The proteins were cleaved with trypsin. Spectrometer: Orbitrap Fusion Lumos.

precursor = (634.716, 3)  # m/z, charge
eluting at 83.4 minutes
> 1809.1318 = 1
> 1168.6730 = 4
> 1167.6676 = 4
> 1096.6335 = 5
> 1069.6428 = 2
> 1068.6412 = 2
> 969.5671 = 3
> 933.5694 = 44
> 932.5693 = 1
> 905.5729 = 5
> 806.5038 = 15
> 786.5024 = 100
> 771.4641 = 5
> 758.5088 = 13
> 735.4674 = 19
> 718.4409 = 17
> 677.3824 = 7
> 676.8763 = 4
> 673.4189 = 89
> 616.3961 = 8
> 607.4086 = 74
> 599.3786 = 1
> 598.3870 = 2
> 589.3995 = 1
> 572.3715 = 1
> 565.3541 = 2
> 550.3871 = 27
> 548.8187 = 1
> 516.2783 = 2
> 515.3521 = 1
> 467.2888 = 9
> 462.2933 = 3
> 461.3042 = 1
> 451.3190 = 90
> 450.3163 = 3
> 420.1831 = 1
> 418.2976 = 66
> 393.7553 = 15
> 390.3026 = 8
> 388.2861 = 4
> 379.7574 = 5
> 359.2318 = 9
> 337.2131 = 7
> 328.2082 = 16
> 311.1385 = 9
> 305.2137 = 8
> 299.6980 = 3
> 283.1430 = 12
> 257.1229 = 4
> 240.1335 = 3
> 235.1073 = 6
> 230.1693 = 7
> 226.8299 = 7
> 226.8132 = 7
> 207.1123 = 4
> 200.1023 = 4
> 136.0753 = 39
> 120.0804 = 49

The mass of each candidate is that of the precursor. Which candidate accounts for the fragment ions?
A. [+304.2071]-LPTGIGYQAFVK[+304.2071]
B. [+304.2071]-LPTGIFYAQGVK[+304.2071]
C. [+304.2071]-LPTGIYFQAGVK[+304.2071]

B = [+304.2071]-LPTGIFYAQGVK[+304.2071]. Matched fragment ions of the b and y series: 7 for A, 14 for B and 10 for C.

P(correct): 99%
Assignments: 120.0804 = imm(F), 136.0753 = imm(Y), 200.1023 = int(AQ), 207.1123 = int(YA-CO), 235.1073 = int(YA), 257.1229 = int(AQG), 283.1430 = int(FY-CO), 305.2137 = tag ion, 311.1385 = int(FY), 390.3026 = a1, 418.2976 = b1, 451.3190 = y1, 515.3521 = b2, 516.2783 = int(PTGIF), 550.3871 = y2, 589.3995 = y3-H2O, 598.3870 = b3-H2O, 607.4086 = y3, 616.3961 = b3, 673.4189 = b4, 718.4409 = y4-NH3, 735.4674 = y4, 758.5088 = a5, 786.5024 = b5, 806.5038 = y5, 905.5729 = a6, 933.5694 = b6, 969.5671 = y6, 1068.6412 = a7, 1069.6428 = a7 13C, 1096.6335 = b7, 1167.6676 = b8, 1168.6730 = b8 13C